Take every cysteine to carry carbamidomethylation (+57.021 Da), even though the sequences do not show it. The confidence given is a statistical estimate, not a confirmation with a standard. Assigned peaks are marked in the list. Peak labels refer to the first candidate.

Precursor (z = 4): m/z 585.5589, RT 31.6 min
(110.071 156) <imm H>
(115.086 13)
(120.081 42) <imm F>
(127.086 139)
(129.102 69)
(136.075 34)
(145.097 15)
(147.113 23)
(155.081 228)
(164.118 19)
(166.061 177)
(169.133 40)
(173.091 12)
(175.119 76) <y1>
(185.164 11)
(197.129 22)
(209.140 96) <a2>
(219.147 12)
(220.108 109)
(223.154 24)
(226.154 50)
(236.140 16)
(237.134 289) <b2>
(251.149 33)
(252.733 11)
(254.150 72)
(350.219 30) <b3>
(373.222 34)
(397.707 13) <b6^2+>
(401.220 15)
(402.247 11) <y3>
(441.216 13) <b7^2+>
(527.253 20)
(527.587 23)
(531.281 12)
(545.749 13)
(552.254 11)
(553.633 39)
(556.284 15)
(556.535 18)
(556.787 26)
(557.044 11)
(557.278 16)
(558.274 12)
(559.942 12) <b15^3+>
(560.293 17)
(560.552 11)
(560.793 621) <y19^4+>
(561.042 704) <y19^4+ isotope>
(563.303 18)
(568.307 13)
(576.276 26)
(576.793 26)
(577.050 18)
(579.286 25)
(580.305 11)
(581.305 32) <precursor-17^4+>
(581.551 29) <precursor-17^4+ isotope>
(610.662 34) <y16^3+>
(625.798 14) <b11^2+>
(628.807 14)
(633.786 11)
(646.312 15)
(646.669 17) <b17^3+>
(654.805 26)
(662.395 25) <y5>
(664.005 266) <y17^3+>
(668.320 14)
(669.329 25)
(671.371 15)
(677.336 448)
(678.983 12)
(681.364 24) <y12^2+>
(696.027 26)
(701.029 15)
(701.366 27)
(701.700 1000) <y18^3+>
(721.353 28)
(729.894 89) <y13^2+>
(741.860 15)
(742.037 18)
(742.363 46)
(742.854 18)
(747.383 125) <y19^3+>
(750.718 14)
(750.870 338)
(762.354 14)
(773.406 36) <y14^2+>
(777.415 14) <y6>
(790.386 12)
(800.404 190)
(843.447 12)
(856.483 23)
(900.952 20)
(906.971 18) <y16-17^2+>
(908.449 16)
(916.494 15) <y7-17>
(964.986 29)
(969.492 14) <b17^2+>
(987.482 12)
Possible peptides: {"VHLCQRSPGSQGVRDFIVQR": 0.99}
Elemental formula: C99H163N35O29S
Explained intensity: 56%
Cleavages seen: 12 of 19
From protein: NADH dehydrogenase [ubiquinone] 1 alpha subcomplex subunit 2 (Ndufa2, Q9CQ75)
Location: 21-40
Organism: Mus musculus
Observed mass: 2338.206 Da
Residues whose order the peaks leave open: Q5-R6, G9-Q11, G12-R14, F16-I17, V18-Q19

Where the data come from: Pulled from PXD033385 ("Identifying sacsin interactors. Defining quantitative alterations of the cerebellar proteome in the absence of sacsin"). Species listed for the study: Homo sapiens and Mus musculus. Conditions of this sample: strain: C57BL/6; material: cerebellum; genotype: Sacs knockout; extract: whole tissue lysate (8 M urea); method: Orbitrap Exploris 480. Digestion: trypsin. Fragmentation was carried out by HCD.